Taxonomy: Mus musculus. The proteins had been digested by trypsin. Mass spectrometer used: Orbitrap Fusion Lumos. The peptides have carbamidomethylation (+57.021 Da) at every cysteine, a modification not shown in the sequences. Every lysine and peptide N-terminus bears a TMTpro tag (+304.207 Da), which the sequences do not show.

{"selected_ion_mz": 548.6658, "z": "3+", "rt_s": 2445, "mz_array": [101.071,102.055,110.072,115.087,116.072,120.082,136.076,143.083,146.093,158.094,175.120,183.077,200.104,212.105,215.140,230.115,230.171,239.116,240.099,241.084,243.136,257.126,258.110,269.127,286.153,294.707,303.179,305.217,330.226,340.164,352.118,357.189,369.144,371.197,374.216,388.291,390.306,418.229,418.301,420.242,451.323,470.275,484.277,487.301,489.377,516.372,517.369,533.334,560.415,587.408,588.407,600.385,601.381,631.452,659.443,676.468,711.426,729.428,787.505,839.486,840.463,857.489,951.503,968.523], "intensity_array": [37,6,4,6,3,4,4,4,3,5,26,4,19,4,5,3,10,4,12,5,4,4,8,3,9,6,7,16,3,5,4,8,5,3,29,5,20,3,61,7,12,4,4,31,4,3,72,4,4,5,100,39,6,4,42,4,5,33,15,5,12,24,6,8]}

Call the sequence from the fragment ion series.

In neutral form, the 3+ precursor at m/z 548.6658 has a mass of 1642.976 Da.

Here is the y series, read from the C-terminus and starting from water plus a proton (19.018):
y1 175.120: +156.102 = R
y2 303.179: +128.059 = Q
y3 374.216: +71.037 = A
y4 487.301: +113.085 = L/I
y5 600.385: +113.084 = L/I
y6 729.428: +129.043 = E
y7 857.489: +128.061 = Q
From the last y ion to the whole peptide (MH+): 786.49 = a gap, not read here

The b-ion series, read from the N-terminus, with a start of 1.007 (one proton):
b1 418.301: +417.294 = L/I with the terminal +304.21
b2 517.369: +99.068 = V
b3 588.407: +71.038 = A
b4 659.443: +71.036 = A
b5 787.505: +128.062 = Q

The peptide matched here is IVAAQQELLAQR; its mass is calculated as 1642.969 Da. The masses do not tell L from I, so that choice is not read from the ladders.

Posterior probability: 99%
Peak annotations:
ion	m/z
y1+	175.120
y2+	303.179
y3+	374.216
y4+	487.301
y5+	600.385
y6+	729.428
y7+	857.489
b1+	418.301
b2+	517.369
b3+	588.407
b4+	659.443
b5+	787.505
y1-NH3+	158.094
y2-NH3+	286.153
y3-NH3+	357.189
y4-NH3+	470.275
y7-NH3+	840.463
y7-H2O++	420.242
y8-NH3+	968.523
y8-H2O++	484.277
a1+	390.306
a2+	489.377
a3+	560.415
a4+	631.452
int. AA-CO	115.087
int. AA	143.083
int. AQ	200.104
int. EL-CO	215.140
int. QE-CO	230.115
int. QE-H2O	240.099
int. EL	243.136
int. QQ	257.126
int. QE	258.110
int. QEL	371.197
immonium Q	101.071
immonium E	102.055
tag ion	305.217